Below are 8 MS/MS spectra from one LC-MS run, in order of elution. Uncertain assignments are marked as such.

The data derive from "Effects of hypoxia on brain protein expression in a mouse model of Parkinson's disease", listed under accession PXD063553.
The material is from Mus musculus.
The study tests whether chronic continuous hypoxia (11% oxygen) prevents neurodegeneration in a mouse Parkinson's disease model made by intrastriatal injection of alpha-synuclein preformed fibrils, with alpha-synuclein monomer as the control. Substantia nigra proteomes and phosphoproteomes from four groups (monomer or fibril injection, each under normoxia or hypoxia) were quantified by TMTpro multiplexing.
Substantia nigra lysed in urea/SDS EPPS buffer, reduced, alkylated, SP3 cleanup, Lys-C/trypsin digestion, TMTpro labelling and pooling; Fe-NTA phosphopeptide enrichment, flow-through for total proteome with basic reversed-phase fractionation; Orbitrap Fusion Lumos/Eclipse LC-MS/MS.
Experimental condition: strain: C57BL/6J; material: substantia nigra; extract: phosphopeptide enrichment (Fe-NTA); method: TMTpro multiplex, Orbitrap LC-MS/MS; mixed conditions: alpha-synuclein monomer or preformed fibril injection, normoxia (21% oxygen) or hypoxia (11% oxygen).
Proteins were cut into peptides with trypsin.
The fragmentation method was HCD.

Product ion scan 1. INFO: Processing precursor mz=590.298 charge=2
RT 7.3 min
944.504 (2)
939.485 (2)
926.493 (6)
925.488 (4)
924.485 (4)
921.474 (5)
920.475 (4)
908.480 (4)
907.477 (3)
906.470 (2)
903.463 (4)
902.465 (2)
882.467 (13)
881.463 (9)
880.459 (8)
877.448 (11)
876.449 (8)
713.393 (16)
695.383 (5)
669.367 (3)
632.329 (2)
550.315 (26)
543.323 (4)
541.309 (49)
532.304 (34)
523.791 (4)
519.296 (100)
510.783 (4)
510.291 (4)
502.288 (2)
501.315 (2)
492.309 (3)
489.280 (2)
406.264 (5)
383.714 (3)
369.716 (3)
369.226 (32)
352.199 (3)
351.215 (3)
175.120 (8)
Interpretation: (+304.21)-THTS(+79.97)PPR
ID confidence: strong, 90%
Close rivals: (+304.21)-THT(+79.97)SPPR (very weak, 5%)
The site of the modification is ambiguous.
Modified residues: a TMTpro tag on the N-terminus and phosphorylation on S4
Ion assignments for the first candidate: 541.309 precursor-H3PO4 2+, 369.226 y3, 713.393 b4-H3PO4, 175.120 y1, 406.264 b1, 543.323 b2, 352.199 y3-NH3, 351.215 y3-H2O

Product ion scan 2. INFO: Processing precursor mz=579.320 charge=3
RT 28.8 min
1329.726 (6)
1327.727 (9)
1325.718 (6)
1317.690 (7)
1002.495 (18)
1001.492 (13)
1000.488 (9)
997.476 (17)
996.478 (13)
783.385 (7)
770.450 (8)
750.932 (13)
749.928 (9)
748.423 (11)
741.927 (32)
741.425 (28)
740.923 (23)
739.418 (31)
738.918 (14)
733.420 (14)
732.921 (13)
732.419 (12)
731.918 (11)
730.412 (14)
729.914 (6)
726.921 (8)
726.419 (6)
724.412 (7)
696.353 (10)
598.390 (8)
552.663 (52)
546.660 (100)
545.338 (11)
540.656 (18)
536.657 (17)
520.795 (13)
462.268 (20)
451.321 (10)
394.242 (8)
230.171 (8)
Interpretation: (+304.21)-TRPQPSS(+79.97)FK(+304.21)
ID confidence: weak, 55%
Close rivals: (+304.21)-TRPQPS(+79.97)SFK(+304.21) (very weak, 35%)
The site of the modification is ambiguous.
Ion assignments for the first candidate: 546.660 precursor-H3PO4 3+, 520.795 b7-H3PO4 2+, 545.338 b2-NH3, 451.321 y1, 598.390 y2, 770.450 b4-NH3, 394.242 b4 2+

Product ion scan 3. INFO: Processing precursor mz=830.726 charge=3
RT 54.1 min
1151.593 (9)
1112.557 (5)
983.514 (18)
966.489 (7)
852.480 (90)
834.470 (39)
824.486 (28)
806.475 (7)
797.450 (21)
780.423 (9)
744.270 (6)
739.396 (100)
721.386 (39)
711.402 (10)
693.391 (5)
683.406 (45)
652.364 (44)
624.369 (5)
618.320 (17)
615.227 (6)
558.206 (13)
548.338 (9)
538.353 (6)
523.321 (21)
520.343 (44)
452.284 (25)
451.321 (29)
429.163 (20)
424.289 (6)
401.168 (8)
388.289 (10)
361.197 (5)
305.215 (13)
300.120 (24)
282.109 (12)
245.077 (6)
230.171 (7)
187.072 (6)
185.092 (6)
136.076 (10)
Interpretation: (+304.21)-FAESLPSDEEGENYS(+79.97)K(+304.21)
ID confidence: very strong, 99%
Close rivals: none close
Modified residues: a TMTpro tag on the N-terminus, phosphorylation on S15 and a TMTpro tag on K16
Ion assignments: 739.396 b4, 852.480 b5, 683.406 y3-H3PO4, 520.343 y2-H3PO4, 652.364 b3, 834.470 b5-H2O, 721.386 b4-H2O, 451.321 y1, 824.486 a5, 452.284 b1, 300.120 int. PSD, 523.321 b2, 797.450 y4-H3PO4, 429.163 int. PSDE, 983.514 y6-H3PO4, 618.320 y2, 558.206 int. PSDEE, 305.215 cleaved tag, 282.109 int. PSD-H2O, 711.402 a4, 136.076 immonium Y, 1151.593 b8, 187.072 int. EG, 185.092 int. PS, 245.077 int. DE, 424.289 a1, 615.227 int. PSDEEG, 1112.557 y7-H3PO4, 624.369 a3

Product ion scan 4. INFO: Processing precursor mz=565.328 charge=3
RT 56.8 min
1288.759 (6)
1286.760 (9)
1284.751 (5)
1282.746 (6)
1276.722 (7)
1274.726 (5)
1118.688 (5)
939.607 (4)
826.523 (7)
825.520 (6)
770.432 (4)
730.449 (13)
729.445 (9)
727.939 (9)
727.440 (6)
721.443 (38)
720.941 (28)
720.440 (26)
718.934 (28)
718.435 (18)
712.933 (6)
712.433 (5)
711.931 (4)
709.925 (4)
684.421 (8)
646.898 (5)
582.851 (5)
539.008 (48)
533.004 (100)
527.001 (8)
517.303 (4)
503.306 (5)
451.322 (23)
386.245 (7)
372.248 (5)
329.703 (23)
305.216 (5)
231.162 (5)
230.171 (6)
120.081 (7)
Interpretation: (+304.21)-RQS(+79.97)LGGFLK(+304.21)
ID confidence: strong, 90%
Close rivals: none close
Modified residues: a TMTpro tag on the N-terminus, phosphorylation on S3 and a TMTpro tag on K9
Ion assignments: 451.322 y1, 329.703 b3-H3PO4 2+, 120.081 immonium F, 386.245 b4-H3PO4 2+, 825.520 y5, 305.216 cleaved tag, 231.162 b1 2+

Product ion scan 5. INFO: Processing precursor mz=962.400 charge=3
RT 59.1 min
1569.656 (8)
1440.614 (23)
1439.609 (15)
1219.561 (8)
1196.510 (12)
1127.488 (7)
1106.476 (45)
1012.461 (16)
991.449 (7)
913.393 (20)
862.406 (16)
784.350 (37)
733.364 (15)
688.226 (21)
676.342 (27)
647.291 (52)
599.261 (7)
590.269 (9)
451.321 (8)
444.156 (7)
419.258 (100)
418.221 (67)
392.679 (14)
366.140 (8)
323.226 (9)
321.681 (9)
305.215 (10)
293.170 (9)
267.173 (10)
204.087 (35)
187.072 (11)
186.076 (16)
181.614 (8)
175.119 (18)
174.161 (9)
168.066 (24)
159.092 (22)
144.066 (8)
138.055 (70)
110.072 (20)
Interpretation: (+304.21)-NPC(+57.02)GEEDLEGWS(+79.97)DVEHGGDGWR
ID confidence: very strong, 99%
Close rivals: none close
Modified residues: a TMTpro tag on the N-terminus, carbamidomethylation on C3 and phosphorylation on S12
Ion assignments: 419.258 b1, 418.221 y3, 647.291 y6, 1106.476 b7, 784.350 y7, 676.342 b3, 1440.614 y13-H3PO4 M+1, 159.092 immonium W, 688.226 int. PC(+57.02)GEED, 110.072 immonium H, 913.393 y8, 175.119 y1, 1012.461 y9, 862.406 b5, 733.364 b4, 1439.609 y13-H3PO4, 392.679 y7 2+, 1196.510 y11-H3PO4, 187.072 int. GE, 305.215 cleaved tag, 590.269 y5, 1219.561 b8, 991.449 b6, 444.156 int. PC(+57.02)GE, 1127.488 y10

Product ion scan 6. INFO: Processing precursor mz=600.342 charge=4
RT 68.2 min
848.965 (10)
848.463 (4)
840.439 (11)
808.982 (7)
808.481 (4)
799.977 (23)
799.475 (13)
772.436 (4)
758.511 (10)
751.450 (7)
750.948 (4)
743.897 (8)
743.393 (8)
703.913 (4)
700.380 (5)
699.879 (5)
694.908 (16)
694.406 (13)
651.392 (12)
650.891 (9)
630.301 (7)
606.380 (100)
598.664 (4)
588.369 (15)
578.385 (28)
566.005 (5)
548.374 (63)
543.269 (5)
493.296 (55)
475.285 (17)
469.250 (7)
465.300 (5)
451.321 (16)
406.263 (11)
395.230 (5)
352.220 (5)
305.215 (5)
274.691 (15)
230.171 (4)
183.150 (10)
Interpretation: (+304.21)-TSLPPISPGRYS(+79.97)PIPK(+304.21)
ID confidence: very strong, 98%
Close rivals: none close
Modified residues: a TMTpro tag on the N-terminus, phosphorylation on S12 and a TMTpro tag on K16
Ion assignments: 606.380 b3, 548.374 y2, 493.296 b2, 578.385 a3, 799.977 y12-H3PO4 2+ M+1, 475.285 b2-H2O, 694.908 y10-H3PO4 2+ M+1, 451.321 y1, 274.691 y2 2+, 588.369 b3-H2O, 799.475 y12-H3PO4 2+, 694.406 y10-H3PO4 2+, 651.392 y9-H3PO4 2+ M+1, 406.263 b1, 758.511 y4, 650.891 y9-H3PO4 2+, 743.897 y10 2+ M+1, 743.393 y10 2+, 751.450 y11-H3PO4 2+ M+1, 305.215 cleaved tag, 700.380 y9 2+ M+1, 699.879 y9 2+, 465.300 a2, 395.230 int. SLPP, 750.948 y11-H3PO4 2+, 848.463 y12 2+

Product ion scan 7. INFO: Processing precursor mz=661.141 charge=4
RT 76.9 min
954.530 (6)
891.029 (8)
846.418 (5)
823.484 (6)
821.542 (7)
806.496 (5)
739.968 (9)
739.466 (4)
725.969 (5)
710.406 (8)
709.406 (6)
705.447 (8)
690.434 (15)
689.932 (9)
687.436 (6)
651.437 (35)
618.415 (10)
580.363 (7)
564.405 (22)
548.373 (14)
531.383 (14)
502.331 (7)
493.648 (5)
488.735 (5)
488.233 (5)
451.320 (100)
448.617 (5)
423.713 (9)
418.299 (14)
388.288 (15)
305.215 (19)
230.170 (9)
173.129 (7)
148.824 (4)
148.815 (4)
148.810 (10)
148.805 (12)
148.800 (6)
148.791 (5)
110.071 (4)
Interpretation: (+304.21)-ILSSTAS(+79.97)K(+304.21)VSSAGLSLK(+304.21)
ID confidence: strong, 90%
Close rivals: none close
Modified residues: a TMTpro tag on the N-terminus, phosphorylation on S7, a TMTpro tag on K8 and a TMTpro tag on K17
Ion assignments: 451.320 y1, 651.437 y3, 564.405 y2, 305.215 cleaved tag, 690.434 b8-H3PO4 2+ M+1, 418.299 b1, 531.383 b2, 618.415 b3, 689.932 b8-H3PO4 2+, 705.447 b4, 821.542 y5, 687.436 b4-H2O, 806.496 b5, 739.466 b9-H3PO4 2+

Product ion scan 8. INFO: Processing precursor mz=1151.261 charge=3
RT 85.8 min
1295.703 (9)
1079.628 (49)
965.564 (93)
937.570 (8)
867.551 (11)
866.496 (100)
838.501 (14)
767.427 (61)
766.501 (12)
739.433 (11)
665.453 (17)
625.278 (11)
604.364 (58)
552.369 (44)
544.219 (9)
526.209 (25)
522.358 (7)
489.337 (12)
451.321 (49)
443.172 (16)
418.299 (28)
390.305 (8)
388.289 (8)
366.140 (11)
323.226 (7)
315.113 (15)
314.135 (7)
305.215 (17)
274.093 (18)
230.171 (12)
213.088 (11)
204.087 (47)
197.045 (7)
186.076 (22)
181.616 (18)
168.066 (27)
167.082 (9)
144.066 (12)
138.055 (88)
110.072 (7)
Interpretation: (+304.21)-LADYVVPGC(+57.02)QTVLS(+79.97)PTASEPDTTLTK(+304.21)
ID confidence: moderate, 80%
Close rivals: (+304.21)-LADYVVPGC(+57.02)QT(+79.97)VLSPTASEPDTTLTK(+304.21) (very weak, 10%); (+304.21)-LADYVVPGC(+57.02)QTVLSPT(+79.97)ASEPDTTLTK(+304.21) (very weak, 10%)
The site of the modification is ambiguous.
Ion assignments for the first candidate: 866.496 b5, 965.564 b6, 767.427 b4, 604.364 b3, 1079.628 y7, 451.321 y1, 552.369 y2, 418.299 b1, 305.215 cleaved tag, 665.453 y3, 443.172 int. PGC(+57.02)Q, 315.113 int. PGC(+57.02), 838.501 a5, 766.501 y4, 489.337 b2, 739.433 a4, 213.088 int. PD, 867.551 y5, 1295.703 y9, 544.219 int. PGC(+57.02)QT, 937.570 a6, 390.305 a1, 314.135 int. SEP